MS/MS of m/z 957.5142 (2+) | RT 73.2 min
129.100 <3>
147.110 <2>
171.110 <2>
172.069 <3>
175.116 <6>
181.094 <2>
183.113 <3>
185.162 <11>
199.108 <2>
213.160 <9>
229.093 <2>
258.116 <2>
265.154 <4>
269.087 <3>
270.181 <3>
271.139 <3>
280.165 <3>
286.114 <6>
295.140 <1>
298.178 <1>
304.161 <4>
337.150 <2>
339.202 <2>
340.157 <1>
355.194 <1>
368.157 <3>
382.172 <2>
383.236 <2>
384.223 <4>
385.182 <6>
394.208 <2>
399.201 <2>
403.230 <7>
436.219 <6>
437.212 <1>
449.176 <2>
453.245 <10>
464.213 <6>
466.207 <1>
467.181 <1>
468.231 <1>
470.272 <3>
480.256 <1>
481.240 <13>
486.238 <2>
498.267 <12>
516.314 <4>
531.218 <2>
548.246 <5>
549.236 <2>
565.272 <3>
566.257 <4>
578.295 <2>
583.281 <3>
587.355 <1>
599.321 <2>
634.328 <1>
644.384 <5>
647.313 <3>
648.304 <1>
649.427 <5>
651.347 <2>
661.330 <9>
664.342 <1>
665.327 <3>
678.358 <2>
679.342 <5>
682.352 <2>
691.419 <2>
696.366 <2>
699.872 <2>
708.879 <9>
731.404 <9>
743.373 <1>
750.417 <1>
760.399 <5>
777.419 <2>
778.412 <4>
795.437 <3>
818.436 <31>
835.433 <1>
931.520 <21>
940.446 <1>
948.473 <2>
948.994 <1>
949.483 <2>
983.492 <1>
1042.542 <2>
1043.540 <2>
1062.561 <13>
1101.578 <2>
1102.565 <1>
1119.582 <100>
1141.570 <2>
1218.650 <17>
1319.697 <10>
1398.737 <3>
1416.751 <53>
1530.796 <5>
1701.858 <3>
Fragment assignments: 175.116 (y1) | 199.108 (internal-PT) | 213.160 (b2) | 229.093 (internal-NN) | 270.181 (b3) | 271.139 (internal-VGN) | 280.165 (internal-PTV-H2O) | 286.114 (internal-GNN) | 298.178 (internal-PTV) | 304.161 (y2) | 384.223 (b4) | 385.182 (internal-VGNN) | 403.230 (y3) | 470.272 (a5) | 480.256 (b5-H2O) | 481.240 (b5-NH3) | 486.238 (internal-PTVGM) | 498.267 (b5) | 516.314 (y4) | 578.295 (b6-NH3) | 587.355 (y5) | 599.321 (internal-PTVGMI) | 651.347 (y13-H2O++) | 678.358 (b7-H2O) | 679.342 (b7-NH3) | 696.366 (b7) | 699.872 (y14-H2O++) | 708.879 (y14++) | 731.404 (y7) | 777.419 (b8-H2O) | 778.412 (b8-NH3) | 795.437 (b8) | 818.436 (y8) | 835.433 (b9-NH3) | 931.520 (y9) | 948.994 (prec-NH3++) | 983.492 (b10) | 1062.561 (y10) | 1101.578 (y11-H2O) | 1102.565 (y11-NH3) | 1119.582 (y11) | 1218.650 (y12) | 1319.697 (y13) | 1398.737 (y14-H2O) | 1416.751 (y14) | 1530.796 (y15) | 1701.858 (y17)
Hits:
1. IVGNNPTVGMISSGAIVER | very strong
Formula: C81H140N24O27S; Calculated monoisotopic mass: 1913.0040 Da; Precursor error: +5.1 ppm; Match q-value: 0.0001; Source protein: Flagellar P-ring protein (flgI, Q9KQ14); Protein positions: 152-170; Species: Vibrio cholerae; Precursor neutral mass: 1913.014 Da; Order not fixed by the main ion series: I1-V2, S13-G14

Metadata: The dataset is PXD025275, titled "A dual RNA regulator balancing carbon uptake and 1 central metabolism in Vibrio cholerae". The sample derives from Vibrio cholerae O1 biovar El Tor str. N16961. Protease for the digest: trypsin. The peptide ions were fragmented by HCD; the mass spectrometer was Q Exactive Plus.